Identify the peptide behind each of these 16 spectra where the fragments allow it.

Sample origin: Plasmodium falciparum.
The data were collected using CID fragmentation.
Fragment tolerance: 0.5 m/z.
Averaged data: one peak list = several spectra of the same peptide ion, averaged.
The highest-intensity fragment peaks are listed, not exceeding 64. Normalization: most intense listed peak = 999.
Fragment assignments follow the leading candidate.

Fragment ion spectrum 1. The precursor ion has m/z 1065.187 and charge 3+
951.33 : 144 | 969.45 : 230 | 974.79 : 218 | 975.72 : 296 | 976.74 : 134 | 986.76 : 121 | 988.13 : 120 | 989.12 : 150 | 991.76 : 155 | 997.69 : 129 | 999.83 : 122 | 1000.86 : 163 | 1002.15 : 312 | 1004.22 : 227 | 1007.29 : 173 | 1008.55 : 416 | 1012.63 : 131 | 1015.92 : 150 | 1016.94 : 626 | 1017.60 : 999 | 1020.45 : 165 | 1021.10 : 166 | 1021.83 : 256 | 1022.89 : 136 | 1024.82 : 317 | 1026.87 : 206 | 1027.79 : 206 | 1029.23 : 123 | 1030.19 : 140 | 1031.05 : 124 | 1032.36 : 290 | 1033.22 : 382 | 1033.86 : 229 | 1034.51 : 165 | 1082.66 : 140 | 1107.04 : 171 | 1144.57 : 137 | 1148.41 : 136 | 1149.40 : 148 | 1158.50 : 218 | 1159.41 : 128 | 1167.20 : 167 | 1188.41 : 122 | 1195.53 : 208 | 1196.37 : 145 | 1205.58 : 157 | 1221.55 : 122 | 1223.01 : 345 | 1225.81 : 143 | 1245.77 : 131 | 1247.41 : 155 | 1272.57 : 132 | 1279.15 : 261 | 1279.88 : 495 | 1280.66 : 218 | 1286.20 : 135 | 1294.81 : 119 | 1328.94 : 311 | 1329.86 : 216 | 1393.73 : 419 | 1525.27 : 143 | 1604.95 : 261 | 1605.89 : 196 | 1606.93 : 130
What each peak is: 969.45 y9 | 1082.66 y10 | 1195.53 y11 | 1294.81 y12 | 1393.73 y13 | 1604.95 y15 | 1223.01 y22++ | 1279.15 y23++ | 1328.94 y24++ | 1016.94 b28+++ | 1205.58 b11-H2O | 1196.37 y11 iso1 | 1605.89 y15 iso1
Proposed sequence: SPSHEVLEC[+57.0215]ALQTHPNVVIISEEYGAADK (confidence 90%)
Intensity explained: 25% | Residues the ladder does not order: S1-E5, E8-H14, P15-N16, S21-D28

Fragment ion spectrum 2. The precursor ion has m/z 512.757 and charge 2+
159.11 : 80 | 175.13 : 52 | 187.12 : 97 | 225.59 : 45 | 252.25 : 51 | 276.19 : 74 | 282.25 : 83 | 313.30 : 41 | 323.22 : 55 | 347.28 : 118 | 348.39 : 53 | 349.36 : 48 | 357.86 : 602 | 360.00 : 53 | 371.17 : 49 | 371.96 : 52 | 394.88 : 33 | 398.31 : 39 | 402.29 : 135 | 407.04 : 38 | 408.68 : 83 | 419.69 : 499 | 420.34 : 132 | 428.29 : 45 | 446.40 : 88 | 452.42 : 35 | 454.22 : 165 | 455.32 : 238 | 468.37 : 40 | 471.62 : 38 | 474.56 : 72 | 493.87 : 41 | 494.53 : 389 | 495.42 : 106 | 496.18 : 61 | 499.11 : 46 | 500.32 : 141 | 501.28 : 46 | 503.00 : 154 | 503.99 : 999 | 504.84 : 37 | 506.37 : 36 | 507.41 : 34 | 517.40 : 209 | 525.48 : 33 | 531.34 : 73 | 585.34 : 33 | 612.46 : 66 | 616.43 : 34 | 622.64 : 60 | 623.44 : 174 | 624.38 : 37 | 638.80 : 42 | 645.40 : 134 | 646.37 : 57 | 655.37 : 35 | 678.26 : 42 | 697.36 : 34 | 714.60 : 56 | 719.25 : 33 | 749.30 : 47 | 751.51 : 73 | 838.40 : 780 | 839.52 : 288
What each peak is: 175.13 y1 | 276.19 y2 | 347.28 y3 | 494.53 y4 | 623.44 y5 | 751.51 y6 | 838.40 y7 | 419.69 y7++ | 187.12 b2 | 402.29 b4 | 531.34 b5 | 678.26 b6 | 749.30 b7 | 159.11 a2 | 503.99 precursor-H2O++ | 495.42 y4 iso1 | 624.38 y5 iso1 | 839.52 y7 iso1
Proposed sequence: SVSQEFATR (confidence 99%)
Intensity explained: 53% | Residues the ladder does not order: S1-V2

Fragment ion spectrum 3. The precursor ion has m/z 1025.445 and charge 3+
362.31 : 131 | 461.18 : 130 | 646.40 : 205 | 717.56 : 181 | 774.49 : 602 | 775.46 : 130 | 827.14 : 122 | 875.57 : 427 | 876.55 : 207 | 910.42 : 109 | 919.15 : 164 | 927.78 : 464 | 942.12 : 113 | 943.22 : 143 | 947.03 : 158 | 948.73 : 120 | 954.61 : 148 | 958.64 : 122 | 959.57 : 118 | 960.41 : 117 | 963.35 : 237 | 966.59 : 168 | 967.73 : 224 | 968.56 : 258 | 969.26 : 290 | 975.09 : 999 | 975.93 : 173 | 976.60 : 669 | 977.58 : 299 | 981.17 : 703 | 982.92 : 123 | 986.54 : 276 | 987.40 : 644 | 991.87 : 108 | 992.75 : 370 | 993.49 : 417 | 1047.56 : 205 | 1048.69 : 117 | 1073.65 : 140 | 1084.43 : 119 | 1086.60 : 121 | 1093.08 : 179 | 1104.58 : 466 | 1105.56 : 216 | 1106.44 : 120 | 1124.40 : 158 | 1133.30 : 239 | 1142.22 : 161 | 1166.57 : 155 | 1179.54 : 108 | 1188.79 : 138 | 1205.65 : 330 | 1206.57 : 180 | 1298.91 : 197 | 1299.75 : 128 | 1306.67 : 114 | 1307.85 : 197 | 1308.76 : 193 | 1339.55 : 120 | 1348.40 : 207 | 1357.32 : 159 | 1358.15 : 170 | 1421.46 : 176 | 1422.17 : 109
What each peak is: 362.31 y3 | 461.18 y4 | 646.40 y6 | 774.49 y8 | 875.57 y9 | 976.60 y10 | 1047.56 y11 | 1104.58 y12 | 1205.65 y13 | 1306.67 y14 | 981.17 y21++ | 1188.79 y26++ | 1307.85 b28++ | 1357.32 b29++ | 1421.46 b30++ | 910.42 b9-H2O | 1142.22 b24-H2O++ | 1086.60 b12-H3PO4 or y12-H2O | 1179.54 b25++ or y26-H2O++ | 992.75 precursor-H3PO4+++ | 775.46 y8 iso1 | 876.55 y9 iso1 | 977.58 y10 iso1 | 1048.69 y11 iso1 | 1105.56 y12 iso1 | 1206.57 y13 iso1
Proposed sequence: EAS[+79.9663]TTEGATKGAS[+79.9663]TTAGSTTGATTGANAVQSK (confidence 10%); EAS[+79.9663]TTEGATKGASTTAGS[+79.9663]TTGATTGANAVQSK (confidence 10%); EAS[+79.9663]TTEGATKGASTT[+79.9663]AGSTTGATTGANAVQSK (confidence 10%); EAST[+79.9663]TEGATKGAS[+79.9663]TTAGSTTGATTGANAVQSK (confidence 5%)
Too few site-determining ions to place the modification firmly.

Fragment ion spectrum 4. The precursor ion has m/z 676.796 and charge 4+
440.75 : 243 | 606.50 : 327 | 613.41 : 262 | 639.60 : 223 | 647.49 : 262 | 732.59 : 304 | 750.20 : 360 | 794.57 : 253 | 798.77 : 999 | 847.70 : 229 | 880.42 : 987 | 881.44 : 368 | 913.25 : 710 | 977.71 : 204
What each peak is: 647.49 y6 | 798.77 y14++ | 913.25 y16++ | 977.71 y17++ | 880.42 b7 | 440.75 b7++ | 606.50 y11-H3PO4++ | 750.20 y14-H3PO4++ | 881.44 b7 iso1
Proposed sequence: NKDETYEIDSTVENDS[+79.9663]HDGSLKK (confidence 20%); NKDETYEIDSTVENDSHDGS[+79.9663]LKK (confidence 15%); NKDETYEIDS[+79.9663]TVENDSHDGSLKK (confidence 10%); NKDETYEIDST[+79.9663]VENDSHDGSLKK (confidence 10%)
Too few site-determining ions to place the modification firmly.

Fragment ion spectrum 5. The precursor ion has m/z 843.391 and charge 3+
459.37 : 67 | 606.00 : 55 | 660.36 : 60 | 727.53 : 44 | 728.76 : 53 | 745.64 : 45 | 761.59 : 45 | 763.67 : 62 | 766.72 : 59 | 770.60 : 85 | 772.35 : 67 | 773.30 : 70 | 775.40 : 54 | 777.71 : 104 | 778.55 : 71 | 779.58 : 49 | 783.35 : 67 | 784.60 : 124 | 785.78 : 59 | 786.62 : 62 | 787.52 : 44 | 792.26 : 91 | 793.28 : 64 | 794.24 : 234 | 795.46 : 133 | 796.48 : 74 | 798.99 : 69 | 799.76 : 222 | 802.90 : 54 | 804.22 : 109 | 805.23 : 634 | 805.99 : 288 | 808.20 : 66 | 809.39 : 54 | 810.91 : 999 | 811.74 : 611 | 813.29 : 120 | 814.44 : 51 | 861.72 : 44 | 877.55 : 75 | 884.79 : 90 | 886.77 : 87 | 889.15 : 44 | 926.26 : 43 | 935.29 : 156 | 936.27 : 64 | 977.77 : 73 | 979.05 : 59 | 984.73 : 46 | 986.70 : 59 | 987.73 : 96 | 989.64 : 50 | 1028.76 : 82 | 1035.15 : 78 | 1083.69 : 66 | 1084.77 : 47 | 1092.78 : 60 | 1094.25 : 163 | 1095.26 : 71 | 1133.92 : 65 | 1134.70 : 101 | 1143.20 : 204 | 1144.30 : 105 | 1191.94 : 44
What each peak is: 459.37 y4 | 884.79 y17++ | 1143.20 y22++ | 805.23 y23+++ | 660.36 b6 | 792.26 y16-H3PO4++ | 979.05 y20-H3PO4++ | 1094.25 y22-H3PO4++ | 986.70 b20-H3PO4++ | 1035.15 b21-H3PO4++ | 935.29 y18++ or y19-H3PO4++ | 810.91 precursor-H3PO4+++
Proposed sequence: DKTESVTSGPMSPEGSPSKS[+79.9663]PSKK (confidence 40%); DKTESVTSGPMSPEGS[+79.9663]PSKSPSKK (confidence 20%); DKTESVTSGPMS[+79.9663]PEGSPSKSPSKK (confidence 10%); DKTESVTSGPMSPEGSPS[+79.9663]KSPSKK (confidence 10%)
Too few site-determining ions to place the modification firmly.

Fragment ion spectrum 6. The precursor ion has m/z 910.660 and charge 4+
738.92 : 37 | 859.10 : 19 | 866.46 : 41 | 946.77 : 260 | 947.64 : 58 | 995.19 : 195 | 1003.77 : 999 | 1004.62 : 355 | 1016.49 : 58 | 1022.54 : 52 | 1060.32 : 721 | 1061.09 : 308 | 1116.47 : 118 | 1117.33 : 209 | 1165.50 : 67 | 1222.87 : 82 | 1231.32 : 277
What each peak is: 946.77 y15++ | 1003.77 y16++ | 1060.32 y17++ | 1116.47 y18++ | 1231.32 y20++ | 1016.49 b8
Proposed sequence: KNS[+79.9663]NEYISYNDLLNDQAFINHNYHYLNDK (confidence 40%); KNSNEYIS[+79.9663]YNDLLNDQAFINHNYHYLNDK (confidence 30%); KNSNEY[+79.9663]ISYNDLLNDQAFINHNYHYLNDK (confidence 15%); KNSNEYISY[+79.9663]NDLLNDQAFINHNYHYLNDK (confidence 5%)
Too few site-determining ions to place the modification firmly.

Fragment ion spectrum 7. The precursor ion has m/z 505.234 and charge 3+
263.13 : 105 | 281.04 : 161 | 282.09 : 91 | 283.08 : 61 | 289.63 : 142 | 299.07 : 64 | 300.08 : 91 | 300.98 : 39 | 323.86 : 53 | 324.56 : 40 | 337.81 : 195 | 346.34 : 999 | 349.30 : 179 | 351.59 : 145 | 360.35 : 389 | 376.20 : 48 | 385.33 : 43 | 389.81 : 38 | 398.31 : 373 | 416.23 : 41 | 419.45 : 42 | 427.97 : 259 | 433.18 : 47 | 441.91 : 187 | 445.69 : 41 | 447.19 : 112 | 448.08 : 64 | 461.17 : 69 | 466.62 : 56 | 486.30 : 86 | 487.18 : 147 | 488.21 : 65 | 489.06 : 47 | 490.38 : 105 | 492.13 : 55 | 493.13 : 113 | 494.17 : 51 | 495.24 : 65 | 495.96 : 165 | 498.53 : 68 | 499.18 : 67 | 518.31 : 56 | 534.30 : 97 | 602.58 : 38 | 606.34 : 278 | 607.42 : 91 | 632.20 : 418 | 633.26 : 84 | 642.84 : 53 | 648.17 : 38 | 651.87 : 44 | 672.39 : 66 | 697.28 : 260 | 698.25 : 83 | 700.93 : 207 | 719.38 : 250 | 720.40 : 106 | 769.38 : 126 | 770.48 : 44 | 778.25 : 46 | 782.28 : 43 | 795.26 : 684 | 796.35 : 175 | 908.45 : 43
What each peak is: 632.20 y5 | 795.26 y6 | 398.31 y6++ | 908.45 y7 | 672.39 y11++ | 700.93 y12++ | 493.13 b5 | 606.34 b6 | 719.38 b7 | 360.35 b7++ | 441.91 b8++ | 534.30 y5-H3PO4 | 697.28 y6-H3PO4 | 778.25 y6-NH3 | 349.30 y6-H3PO4++ | 651.87 y12-H3PO4++ | 494.17 b5 iso1 | 607.42 b6 iso1 | 633.26 y5 iso1 | 698.25 y6-H3PO4 iso1 | 720.40 b7 iso1 | 796.35 y6 iso1
Proposed sequence: IGAHNLLYNM[+15.9949]S[+79.9663]GK (confidence 99%)
Intensity explained: 49% | Residues the ladder does not order: A3-N5, N9-K13

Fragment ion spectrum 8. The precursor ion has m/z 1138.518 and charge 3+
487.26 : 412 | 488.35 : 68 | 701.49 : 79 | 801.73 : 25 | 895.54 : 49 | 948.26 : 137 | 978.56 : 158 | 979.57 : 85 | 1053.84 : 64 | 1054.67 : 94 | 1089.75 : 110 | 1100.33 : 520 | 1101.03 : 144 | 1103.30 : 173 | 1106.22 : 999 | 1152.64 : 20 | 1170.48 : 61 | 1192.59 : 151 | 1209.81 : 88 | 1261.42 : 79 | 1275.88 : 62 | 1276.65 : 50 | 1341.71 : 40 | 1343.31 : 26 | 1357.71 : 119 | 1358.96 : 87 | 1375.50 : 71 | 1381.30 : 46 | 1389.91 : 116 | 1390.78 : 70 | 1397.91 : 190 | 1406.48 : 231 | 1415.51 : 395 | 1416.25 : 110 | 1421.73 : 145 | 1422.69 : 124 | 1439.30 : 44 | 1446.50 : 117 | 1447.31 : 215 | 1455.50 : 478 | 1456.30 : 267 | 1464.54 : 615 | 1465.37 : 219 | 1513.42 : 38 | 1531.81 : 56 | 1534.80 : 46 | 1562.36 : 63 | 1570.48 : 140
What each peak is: 487.26 y4 | 701.49 y6 | 978.56 y8 | 1192.59 y10 | 1421.73 y12 | 1534.80 y13 | 895.54 b8 | 1261.42 b11 | 1053.84 b18++ | 1275.88 b22++ | 1464.54 b25++ | 1570.48 b27++ | 948.26 b17-H3PO4++ | 1209.81 b21-H2O++ | 1358.96 b24-H3PO4++ | 1415.51 b25-H3PO4++ | 1455.50 b25-H2O++ | 1106.22 precursor-H3PO4+++ | 488.35 y4 iso1 | 979.57 y8 iso1 | 1422.69 y12 iso1
Proposed sequence: KGSNNS[+79.9663]NINHDIYNNNINDTINYTIPDQK (confidence 55%); KGS[+79.9663]NNSNINHDIYNNNINDTINYTIPDQK (confidence 40%)
Too few site-determining ions to place the modification firmly.

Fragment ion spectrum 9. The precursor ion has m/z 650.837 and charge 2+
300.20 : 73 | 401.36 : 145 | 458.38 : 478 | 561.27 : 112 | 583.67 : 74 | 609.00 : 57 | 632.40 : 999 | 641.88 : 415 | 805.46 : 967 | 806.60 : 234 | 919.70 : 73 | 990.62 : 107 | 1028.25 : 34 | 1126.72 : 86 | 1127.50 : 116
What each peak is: 401.36 y3 | 458.38 y4 | 805.46 y7 | 1126.72 b11 | 641.88 precursor-H2O++ | 806.60 y7 iso1
Proposed sequence: S[+79.9663]SGALSIFGLIR (confidence 50%); SS[+79.9663]GALSIFGLIR (confidence 40%)
Too few site-determining ions to place the modification firmly.

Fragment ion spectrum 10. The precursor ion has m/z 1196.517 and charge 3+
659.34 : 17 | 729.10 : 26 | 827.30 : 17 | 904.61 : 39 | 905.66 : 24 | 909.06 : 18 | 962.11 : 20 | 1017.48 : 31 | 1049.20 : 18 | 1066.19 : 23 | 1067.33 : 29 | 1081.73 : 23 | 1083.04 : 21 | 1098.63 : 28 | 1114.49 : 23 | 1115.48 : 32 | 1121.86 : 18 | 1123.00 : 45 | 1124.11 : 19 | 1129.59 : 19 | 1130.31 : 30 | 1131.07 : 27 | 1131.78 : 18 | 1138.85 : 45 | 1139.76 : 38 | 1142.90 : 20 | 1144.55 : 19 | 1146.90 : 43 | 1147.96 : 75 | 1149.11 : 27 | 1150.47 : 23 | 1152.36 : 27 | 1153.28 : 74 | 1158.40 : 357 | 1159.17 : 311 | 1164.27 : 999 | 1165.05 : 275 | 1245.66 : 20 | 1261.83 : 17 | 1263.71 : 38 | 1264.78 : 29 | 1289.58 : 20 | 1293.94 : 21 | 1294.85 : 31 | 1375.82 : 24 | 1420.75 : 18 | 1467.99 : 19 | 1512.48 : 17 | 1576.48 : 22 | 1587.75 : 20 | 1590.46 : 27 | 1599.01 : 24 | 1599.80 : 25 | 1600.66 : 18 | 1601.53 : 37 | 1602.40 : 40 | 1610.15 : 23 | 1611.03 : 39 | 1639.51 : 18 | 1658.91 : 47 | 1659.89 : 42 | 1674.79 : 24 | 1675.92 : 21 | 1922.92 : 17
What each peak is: 904.61 y7 | 1017.48 y8 | 1674.79 y14 | 1658.91 y27++ | 1123.00 b19-H3PO4++ | 1293.94 b22-H3PO4++ | 1599.01 b27-H3PO4++ | 1164.27 precursor-H3PO4+++ | 905.66 y7 iso1 | 1675.92 y14 iso1
Proposed sequence: RDS[+79.9663]KKGNEMNTDYMYSNNNNNIYANYVFK (confidence 45%); RDSKKGNEMNT[+79.9663]DYMYSNNNNNIYANYVFK (confidence 30%); RDSKKGNEMNTDYMYS[+79.9663]NNNNNIYANYVFK (confidence 20%); RDSKKGNEMNTDY[+79.9663]MYSNNNNNIYANYVFK (confidence 5%)
Too few site-determining ions to place the modification firmly.

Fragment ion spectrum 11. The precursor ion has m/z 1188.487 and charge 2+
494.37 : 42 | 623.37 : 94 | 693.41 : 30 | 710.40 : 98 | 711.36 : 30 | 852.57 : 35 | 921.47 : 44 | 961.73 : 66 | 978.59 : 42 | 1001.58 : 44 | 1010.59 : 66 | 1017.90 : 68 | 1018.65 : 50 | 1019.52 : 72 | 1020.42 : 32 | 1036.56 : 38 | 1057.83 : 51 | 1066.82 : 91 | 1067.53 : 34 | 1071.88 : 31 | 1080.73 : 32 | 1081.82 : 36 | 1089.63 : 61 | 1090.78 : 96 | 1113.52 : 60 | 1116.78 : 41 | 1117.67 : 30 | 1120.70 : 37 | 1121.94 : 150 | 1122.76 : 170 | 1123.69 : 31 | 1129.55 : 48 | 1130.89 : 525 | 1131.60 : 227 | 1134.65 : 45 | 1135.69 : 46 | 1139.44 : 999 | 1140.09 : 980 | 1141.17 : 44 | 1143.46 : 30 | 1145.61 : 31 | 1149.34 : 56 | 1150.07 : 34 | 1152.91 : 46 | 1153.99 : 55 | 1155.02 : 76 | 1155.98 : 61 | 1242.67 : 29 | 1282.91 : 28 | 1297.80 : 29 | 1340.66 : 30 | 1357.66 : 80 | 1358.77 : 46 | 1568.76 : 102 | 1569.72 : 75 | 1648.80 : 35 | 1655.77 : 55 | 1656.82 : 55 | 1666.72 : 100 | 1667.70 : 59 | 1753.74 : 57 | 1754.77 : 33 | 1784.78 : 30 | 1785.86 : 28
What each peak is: 852.57 y7 | 1019.52 y8 | 1134.65 y9 | 1666.72 y14 | 1010.59 y17++ | 1131.60 y19++ | 710.40 b6 | 978.59 b9 | 1242.67 b11 | 1357.66 b12 | 921.47 y8-H3PO4 | 1036.56 y9-H3PO4 | 1568.76 y14-H3PO4 | 1648.80 y14-H2O | 1122.76 y19-H2O++ | 693.41 b6-NH3 | 1340.66 b12-NH3 | 623.37 b5 or y5 | 1066.82 b19-H3PO4++ or y18++ | 1139.44 precursor-H3PO4++ | 711.36 b6 iso1 | 1020.42 y8 iso1 | 1358.77 b12 iso1 | 1667.70 y14 iso1
Proposed sequence: NELHESPGNTYDS[+79.9663]NDEFLSK (confidence 65%); NELHESPGNTYDSNDEFLS[+79.9663]K (confidence 35%)
Too few site-determining ions to place the modification firmly.

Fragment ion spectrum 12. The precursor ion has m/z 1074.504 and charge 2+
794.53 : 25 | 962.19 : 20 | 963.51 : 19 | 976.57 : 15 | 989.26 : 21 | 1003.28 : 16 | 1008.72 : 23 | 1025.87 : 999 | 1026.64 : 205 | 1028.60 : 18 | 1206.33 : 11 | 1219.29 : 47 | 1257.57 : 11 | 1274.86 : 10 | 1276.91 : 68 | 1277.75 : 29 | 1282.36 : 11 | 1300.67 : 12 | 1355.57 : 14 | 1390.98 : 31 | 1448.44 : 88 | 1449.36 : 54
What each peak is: 794.53 y6 | 963.51 b8 | 1025.87 precursor-H3PO4++
Proposed sequence: TLNRPS[+79.9663]VDEFDEYINKK (confidence 35%); T[+79.9663]LNRPSVDEFDEYINKK (confidence 25%)
Too few site-determining ions to place the modification firmly.

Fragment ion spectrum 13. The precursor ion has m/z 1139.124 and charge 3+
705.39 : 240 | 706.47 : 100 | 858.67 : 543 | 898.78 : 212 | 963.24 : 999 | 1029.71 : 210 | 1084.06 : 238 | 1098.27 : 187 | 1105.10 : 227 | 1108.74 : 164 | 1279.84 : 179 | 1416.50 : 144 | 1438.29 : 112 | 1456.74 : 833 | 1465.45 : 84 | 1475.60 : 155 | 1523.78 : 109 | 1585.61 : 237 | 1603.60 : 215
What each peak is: 705.39 y6 | 963.24 y8 | 1029.71 y17++ | 1279.84 y21++ | 1465.45 y24++ | 1416.50 y24-H3PO4++ | 1585.61 b13-NH3 | 858.67 y15-H3PO4++ or y14++ | 706.47 y6 iso1
Proposed sequence: EKNDQNEEEQNDEPTNKNS[+79.9663]EEESIENDK (confidence 30%); EKNDQNEEEQNDEPT[+79.9663]NKNSEEESIENDK (confidence 15%); EKNDQNEEEQNDEPTNKNSEEES[+79.9663]IENDK (confidence 10%)
Too few site-determining ions to place the modification firmly.

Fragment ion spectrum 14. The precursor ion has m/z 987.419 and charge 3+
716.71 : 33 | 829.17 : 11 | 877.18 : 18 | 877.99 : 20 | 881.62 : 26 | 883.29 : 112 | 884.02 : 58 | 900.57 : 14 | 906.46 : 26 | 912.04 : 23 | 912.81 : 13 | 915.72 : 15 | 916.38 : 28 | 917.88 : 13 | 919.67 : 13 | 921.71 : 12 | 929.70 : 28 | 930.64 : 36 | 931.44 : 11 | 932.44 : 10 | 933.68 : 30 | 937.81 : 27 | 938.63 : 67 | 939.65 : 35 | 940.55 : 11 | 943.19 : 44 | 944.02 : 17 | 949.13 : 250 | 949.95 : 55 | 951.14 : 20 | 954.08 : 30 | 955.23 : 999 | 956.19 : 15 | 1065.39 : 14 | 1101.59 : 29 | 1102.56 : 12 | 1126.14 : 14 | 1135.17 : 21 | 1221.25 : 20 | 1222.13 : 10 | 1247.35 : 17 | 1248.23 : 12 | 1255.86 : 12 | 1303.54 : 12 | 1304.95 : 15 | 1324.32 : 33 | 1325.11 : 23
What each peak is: 1101.59 y9 | 884.02 y15++ | 1135.17 y19++ | 930.64 b16++ | 1324.32 y23-H3PO4++ | 883.29 y23-H3PO4+++ | 881.62 b16-H3PO4++ | 937.81 b17-H3PO4++ | 955.23 precursor-H3PO4+++ | 1102.56 y9 iso1
Proposed sequence: SKHS[+79.9663]GDEEDEGYDKSDIKEENNNIK (confidence 55%); S[+79.9663]KHSGDEEDEGYDKSDIKEENNNIK (confidence 30%)
Too few site-determining ions to place the modification firmly.

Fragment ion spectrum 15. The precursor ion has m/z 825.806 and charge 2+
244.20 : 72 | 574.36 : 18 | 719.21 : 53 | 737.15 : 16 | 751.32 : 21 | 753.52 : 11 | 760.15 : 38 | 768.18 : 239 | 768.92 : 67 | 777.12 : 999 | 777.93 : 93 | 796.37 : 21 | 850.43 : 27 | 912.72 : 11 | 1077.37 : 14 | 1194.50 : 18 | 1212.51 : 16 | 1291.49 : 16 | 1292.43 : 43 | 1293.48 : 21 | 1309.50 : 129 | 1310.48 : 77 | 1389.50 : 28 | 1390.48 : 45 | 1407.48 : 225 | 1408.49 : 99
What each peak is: 574.36 y5 | 1212.51 y10 | 768.18 y12++ | 1077.37 b8 | 1292.43 b10 | 1407.48 b11 | 719.21 y12-H3PO4++ | 751.32 b6-H3PO4 | 850.43 b7-H3PO4 | 1309.50 b11-H3PO4 | 1389.50 b11-H2O | 1390.48 b11-NH3 | 777.12 precursor-H3PO4++ | 1293.48 b10 iso1 | 1310.48 b11-H3PO4 iso1 | 1408.49 b11 iso1
Proposed sequence: DRS[+79.9663]ENS[+79.9663]VENTDPK (confidence 99%)
Intensity explained: 85% | Residues the ladder does not order: R2-S3, E4-E8, N9-T10, P12-K13

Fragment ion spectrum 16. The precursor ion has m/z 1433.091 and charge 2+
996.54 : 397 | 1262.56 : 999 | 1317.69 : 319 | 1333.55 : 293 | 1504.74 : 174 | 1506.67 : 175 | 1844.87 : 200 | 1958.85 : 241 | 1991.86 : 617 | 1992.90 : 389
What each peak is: 996.54 y8 | 1262.56 y10 | 1844.87 y15 | 1958.85 y16 | 1991.86 y17-H3PO4 | 1333.55 b12-H3PO4 or y23-H3PO4++ | 1992.90 y17-H3PO4 iso1
Proposed sequence: TLGNNLYMNNES[+79.9663]GDEHMLEYDPTK (confidence 50%); TLGNNLYMNNESGDEHMLEYDPT[+79.9663]K (confidence 10%); T[+79.9663]LGNNLYMNNESGDEHMLEYDPTK (confidence 10%); TLGNNLYMNNESGDEHMLEY[+79.9663]DPTK (confidence 5%)
Too few site-determining ions to place the modification firmly.